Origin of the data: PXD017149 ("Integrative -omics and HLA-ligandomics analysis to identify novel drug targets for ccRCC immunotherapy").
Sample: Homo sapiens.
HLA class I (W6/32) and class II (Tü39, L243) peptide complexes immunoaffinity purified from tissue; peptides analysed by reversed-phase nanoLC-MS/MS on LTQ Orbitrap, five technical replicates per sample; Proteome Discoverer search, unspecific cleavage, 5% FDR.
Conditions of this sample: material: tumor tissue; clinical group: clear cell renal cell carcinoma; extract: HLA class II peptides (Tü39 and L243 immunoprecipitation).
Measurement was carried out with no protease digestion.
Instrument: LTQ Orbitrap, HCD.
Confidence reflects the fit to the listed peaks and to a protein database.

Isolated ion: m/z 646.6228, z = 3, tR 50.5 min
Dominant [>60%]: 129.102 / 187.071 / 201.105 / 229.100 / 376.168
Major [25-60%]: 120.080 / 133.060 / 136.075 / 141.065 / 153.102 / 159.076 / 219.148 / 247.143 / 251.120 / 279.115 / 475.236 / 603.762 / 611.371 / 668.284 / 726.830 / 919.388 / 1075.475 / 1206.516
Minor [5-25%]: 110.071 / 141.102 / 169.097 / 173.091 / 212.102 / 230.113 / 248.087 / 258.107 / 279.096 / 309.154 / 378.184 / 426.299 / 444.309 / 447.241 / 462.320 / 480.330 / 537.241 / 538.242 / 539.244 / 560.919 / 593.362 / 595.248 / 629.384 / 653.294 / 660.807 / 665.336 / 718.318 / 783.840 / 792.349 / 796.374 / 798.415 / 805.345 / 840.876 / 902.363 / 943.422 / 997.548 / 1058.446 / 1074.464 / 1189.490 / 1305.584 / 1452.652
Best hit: ADAPMFVMGVNHEKYDN
How sure: 99%
PTMs: none; Monoisotopic mass: 1936.8448 Da; Error: +0.9 ppm; Bond coverage: 13 of 16; Protein: Glyceraldehyde-3-phosphate dehydrogenase (GAPDH, P04406); Species: Homo sapiens
Annotated peaks:
m/z 110.071: immonium H
m/z 120.080: immonium F
m/z 133.060: y1
m/z 136.075: immonium Y
m/z 141.102: int AP-28
m/z 159.076: a2
m/z 169.097: int AP
m/z 187.071: b2
m/z 201.105: int PM-28
m/z 219.148: int FV-28
m/z 229.100: int PM
m/z 230.113: a3
m/z 247.143: int FV
m/z 248.087: y2
m/z 251.120: int MF-28
m/z 258.107: b3
m/z 279.096: int YD
m/z 279.115: int MF
m/z 376.168: int PMF
m/z 378.184: int MFV
m/z 475.236: int PMFV
m/z 538.242: y9^2
m/z 539.244: y4
m/z 560.919: y14^3
m/z 595.248: y10-17^2
m/z 603.762: y10^2
m/z 653.294: y11^2
m/z 668.284: y5
m/z 718.318: y12-17^2
m/z 726.830: y12^2
m/z 783.840: y13-17^2
m/z 792.349: y13^2
m/z 805.345: y6
m/z 840.876: y14^2
m/z 902.363: y7-17
m/z 919.388: y7
m/z 1058.446: y9-17
m/z 1075.475: y9
m/z 1189.490: y10-17
m/z 1206.516: y10
m/z 1305.584: y11
m/z 1452.652: y12